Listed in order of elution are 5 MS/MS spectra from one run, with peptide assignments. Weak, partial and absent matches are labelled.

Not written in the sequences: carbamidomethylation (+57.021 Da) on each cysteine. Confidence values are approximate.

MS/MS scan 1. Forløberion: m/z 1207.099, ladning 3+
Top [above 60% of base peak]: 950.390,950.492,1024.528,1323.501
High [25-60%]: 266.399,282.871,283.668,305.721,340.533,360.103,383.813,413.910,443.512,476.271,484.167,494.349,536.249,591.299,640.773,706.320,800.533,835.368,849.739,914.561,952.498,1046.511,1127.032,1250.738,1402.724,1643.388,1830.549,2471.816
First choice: EDDAADEKEETDDEESDDEEDEEDEDDTEVK - 60%
Fragment annotation: 476.271 y4 | 591.299 y5 +D | 706.320 y6 +D | 835.368 y7 +E | 950.390 y8 +D | 1323.501 y11 +DEE | 360.103 b3 +EDD | 484.167 b5-H2O

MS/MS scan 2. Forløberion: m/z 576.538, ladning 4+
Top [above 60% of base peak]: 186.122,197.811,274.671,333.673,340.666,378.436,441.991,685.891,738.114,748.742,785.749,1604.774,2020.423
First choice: unknown

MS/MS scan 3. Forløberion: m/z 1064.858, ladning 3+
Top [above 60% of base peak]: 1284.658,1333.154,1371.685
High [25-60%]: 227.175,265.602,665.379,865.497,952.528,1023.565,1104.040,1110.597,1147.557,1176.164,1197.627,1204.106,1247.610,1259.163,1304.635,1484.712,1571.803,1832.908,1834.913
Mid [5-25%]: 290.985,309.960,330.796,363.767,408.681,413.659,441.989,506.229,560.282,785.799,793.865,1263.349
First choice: LLDGEGGGSISSSSLSSSSLSSSSASTVTSTTKQ - 90%
Mods: none
Matched intensity: 52%
Organism: Sparus aurata
Fragment annotation: 1110.597 y11 | 1197.627 y12 +S | 1284.658 y13 +S | 1371.685 y14 +S | 1571.803 y16 +SL | 1832.908 y19 +SSS | 1104.040 y23^2+ | 1147.557 y24^2+ +S | 1204.106 y25^2+ +I | 1247.610 y26^2+ +S | 1304.635 y28^2+ +GG | 1333.154 y29^2+ +G | 227.175 b2 +LL

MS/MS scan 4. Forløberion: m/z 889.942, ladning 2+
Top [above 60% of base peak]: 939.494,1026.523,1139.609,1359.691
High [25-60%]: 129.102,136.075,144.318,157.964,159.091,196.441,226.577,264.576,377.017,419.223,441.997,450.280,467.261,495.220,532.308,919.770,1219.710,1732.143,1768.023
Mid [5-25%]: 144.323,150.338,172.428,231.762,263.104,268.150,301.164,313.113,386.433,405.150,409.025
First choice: FDRGYISPYFINSAK as its M+1 isotope - 80%
Fragment annotation: 419.223 y4 | 532.308 y5 +I | 939.494 y8 +PYF | 1026.523 y9 +S | 1139.609 y10 +I | 263.104 b2 +FD | 129.102 y1-H2O | 495.220 int SPYF | 136.075 Y immonium

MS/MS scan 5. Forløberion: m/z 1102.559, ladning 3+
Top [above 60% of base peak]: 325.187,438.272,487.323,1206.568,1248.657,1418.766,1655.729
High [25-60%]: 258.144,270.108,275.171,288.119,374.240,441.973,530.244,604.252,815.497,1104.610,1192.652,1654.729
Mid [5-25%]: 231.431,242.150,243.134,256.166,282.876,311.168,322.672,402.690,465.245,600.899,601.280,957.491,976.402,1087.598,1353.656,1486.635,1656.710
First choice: DATLEASCGALQNLTANRGLGSSAMSQILVQK as its M+1 isotope - 85%
Mods: only the fixed ones
Matched intensity: 49%
Organism: Sparus aurata
Fragment annotation: 275.171 y2 +QK | 374.240 y3 +V | 487.323 y4 +L | 815.497 y7 +SQI | 1104.610 y10 +SAM | 1248.657 y12 +GS | 1418.766 y14 +GL | 288.119 b3 +DAT | 530.244 b5 +LE | 601.280 b6 +A | 976.402 b10 | 258.144 y2-NH3 | 270.108 b3-H2O | 242.150 int LQ | 243.134 int LE

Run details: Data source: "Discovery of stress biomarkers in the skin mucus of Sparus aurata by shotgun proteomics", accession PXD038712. The sample was sourced from Sparus aurata. The sample: material: skin mucus; treatment: hypoxia. Protein cleavage by trypsin. The mass spectrometer was Q Exactive.